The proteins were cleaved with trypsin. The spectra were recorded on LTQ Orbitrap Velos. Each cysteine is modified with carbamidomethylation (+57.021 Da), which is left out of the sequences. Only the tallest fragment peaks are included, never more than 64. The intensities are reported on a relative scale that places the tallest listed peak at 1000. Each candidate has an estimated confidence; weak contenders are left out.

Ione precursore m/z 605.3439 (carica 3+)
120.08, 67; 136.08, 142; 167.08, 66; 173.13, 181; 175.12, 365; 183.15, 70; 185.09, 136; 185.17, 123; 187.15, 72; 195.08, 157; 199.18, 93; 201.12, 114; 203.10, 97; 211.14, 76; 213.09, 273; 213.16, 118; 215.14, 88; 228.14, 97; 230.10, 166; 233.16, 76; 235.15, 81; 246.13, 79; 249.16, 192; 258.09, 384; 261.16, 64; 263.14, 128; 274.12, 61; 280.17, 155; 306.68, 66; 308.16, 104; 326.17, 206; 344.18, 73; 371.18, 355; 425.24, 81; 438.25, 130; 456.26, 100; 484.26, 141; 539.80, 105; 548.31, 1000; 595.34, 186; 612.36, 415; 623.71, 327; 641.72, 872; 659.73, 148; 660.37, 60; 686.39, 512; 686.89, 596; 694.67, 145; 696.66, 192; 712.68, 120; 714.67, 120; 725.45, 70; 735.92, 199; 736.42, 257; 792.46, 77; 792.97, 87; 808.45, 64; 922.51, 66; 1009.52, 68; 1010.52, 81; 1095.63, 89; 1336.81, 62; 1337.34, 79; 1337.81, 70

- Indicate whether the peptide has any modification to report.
  None to report.

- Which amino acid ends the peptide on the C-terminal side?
  Arginine, written R.

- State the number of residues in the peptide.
  15 amino acid residues.

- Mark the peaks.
  imm. Y = 136.08 | y1 = 175.12 | a2 = 203.10 | b2-H2O = 213.09 | y5^2+ = 306.68 | b3-H2O = 326.17 | b3 = 344.18 | internal-IPC = 371.18 | b4-H2O = 425.24 | internal-PPSR = 438.25 | internal-IPCI = 484.26 | y9-NH3^2+ = 539.80 | y9^2+ = 548.31 | y5-NH3 = 595.34 | y5 = 612.36 | y11^2+ = 686.39 | y11^2+ isotope = 686.89 | y12^2+ = 735.92 | y12^2+ isotope = 736.42 | y13^2+ = 792.46 | y13^2+ isotope = 792.97

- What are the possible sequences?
  ETLVYIPCIIPPSRR (confidence 99%)

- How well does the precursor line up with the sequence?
  The m/z calculates to 605.3380, so the error is +9.8 ppm.